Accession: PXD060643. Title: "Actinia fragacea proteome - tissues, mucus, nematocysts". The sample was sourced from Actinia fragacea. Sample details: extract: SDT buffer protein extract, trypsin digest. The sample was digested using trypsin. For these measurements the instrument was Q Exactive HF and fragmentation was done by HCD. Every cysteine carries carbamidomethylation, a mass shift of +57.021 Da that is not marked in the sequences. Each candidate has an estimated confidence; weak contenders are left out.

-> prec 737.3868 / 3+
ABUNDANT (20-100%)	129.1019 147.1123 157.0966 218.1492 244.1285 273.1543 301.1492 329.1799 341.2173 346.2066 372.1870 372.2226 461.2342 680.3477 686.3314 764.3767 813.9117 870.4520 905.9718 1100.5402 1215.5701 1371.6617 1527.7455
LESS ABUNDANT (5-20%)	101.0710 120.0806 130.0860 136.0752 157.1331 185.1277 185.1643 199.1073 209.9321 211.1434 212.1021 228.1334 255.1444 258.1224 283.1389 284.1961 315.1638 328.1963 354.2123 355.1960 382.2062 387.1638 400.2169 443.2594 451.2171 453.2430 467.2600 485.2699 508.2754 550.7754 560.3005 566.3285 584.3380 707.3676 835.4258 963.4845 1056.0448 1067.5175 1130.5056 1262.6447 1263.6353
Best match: VGSGVALVGVGVDHQQFVDQAK
Estimated confidence: 99%
PTMs: none | Elemental formula: C97H156N28O31 | Theoretical neutral mass: 2209.1491 Da | Matched intensity: 78%
Explained peaks: 764.3767 [y(14)++], 813.9117 [y(15)++], 905.9718 [y(17)++], 129.1019 [a(2)], 301.1492 [b(4)], 372.2226 [a(5)], 157.0966 [b(2)], 870.4520 [y(16)++], 147.1123 [y(1)], 1371.6617 [y(12)], 686.3314 [y(12)++], 273.1543 [a(4)], 1215.5701 [y(10)], 461.2342 [y(4)], 346.2066 [y(3)], 218.1492 [y(2)], 1100.5402 [y(9)], 1527.7455 [y(14)], 244.1285 [b(3)], 341.2173 [GVAL internal], 329.1799 [y(3)-NH3], 228.1334 [GVA internal], 185.1277 [AL internal], 1056.0448 [y(21)++], 400.2169 [b(5)], 283.1389 [b(4)-H2O], 566.3285 [b(7)-H2O], 130.0860 [y(1)-NH3], 315.1638 [SGVA internal], 707.3676 [y(6)], 453.2430 [b(6)-H2O], 328.1963 [y(3)-H2O], 963.4845 [y(8)], 584.3380 [b(7)], 120.0806 [imm F], 835.4258 [y(7)], 382.2062 [b(5)-H2O], 560.3005 [y(5)], 550.7754 [y(9)++], 157.1331 [AL-CO internal], 284.1961 [VAL internal], 101.0710 [imm Q]